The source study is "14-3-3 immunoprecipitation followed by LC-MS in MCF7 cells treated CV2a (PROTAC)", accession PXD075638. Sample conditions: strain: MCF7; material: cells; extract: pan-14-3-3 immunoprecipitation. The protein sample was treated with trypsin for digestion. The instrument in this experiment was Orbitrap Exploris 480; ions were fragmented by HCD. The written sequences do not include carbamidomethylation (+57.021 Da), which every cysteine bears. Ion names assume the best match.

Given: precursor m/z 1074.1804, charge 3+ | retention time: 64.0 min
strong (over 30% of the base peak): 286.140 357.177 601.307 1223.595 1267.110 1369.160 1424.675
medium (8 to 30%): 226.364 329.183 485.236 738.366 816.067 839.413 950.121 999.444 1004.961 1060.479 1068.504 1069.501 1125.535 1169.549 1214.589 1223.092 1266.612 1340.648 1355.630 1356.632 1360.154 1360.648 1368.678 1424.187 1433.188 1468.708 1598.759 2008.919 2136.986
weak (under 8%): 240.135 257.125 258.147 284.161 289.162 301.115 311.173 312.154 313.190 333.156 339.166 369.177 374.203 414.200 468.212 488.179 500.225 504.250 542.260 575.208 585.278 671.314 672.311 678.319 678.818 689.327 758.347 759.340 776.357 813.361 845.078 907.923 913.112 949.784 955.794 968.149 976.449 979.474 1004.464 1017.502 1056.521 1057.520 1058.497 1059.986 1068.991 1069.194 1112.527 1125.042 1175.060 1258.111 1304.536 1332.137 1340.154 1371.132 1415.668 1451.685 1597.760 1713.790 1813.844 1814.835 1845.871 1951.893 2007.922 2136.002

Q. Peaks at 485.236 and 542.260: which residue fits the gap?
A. Subtraction gives 57.024, which matches the residue mass of glycine (G) (57.021).

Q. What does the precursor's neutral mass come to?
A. 3219.519 Da; that is (m/z − 1.00728) times 3.

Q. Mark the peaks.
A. 289.16 y2+, 504.25 y4+, 601.31 y5+, 738.37 y6+, 839.41 y7+, 999.44 y8+, 500.23 y8++, 1112.53 y9+, 1169.55 y10+, 585.28 y10++, 1355.63 y11+, 678.32 y11++, 1468.71 y12+, 1597.76 y13+, 1813.84 y15+, 2007.92 y17+, 1004.46 y17++, 1125.04 y19++, 1223.09 y21++, 1266.61 y22++, 1340.15 y23++, 286.14 b3+, 357.18 b4+, 485.24 b5+, 542.26 b6+, 689.33 b7+, 776.36 b8+, 1451.69 y12-NH3+, 1059.99 y18-NH3++, 1214.59 y21-NH3++, 1360.15 y24-NH3++, 339.17 b4-H2O+, 468.21 b5-NH3+, 671.31 b7-H2O+, 758.35 b8-H2O+, 759.34 b8-NH3+, 1017.50 b19-H2O++, 258.15 a3+, 329.18 a4+, 257.13 int. AQG, 284.16 int. SPV, 313.19 int. LAQ, 333.16 int. QGF, 678.82 y11++ isotope, 1060.48 y18-NH3++ isotope, 1125.54 y19++ isotope, 1356.63 y11+ isotope, 1360.65 y24-NH3++ isotope, 1598.76 y13+ isotope, 1814.84 y15+ isotope

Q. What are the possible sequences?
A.
1) GDLAQGFSPVIQGHTDELWGLCTHPSQNR: secure

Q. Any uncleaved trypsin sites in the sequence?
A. Missed sites: 0.

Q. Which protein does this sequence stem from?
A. Echinoderm microtubule-associated protein-like 3 (EML3, Q32P44), residues 583 to 611.

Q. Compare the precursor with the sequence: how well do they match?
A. +1.2 ppm, based on a calculated m/z of 1074.1791.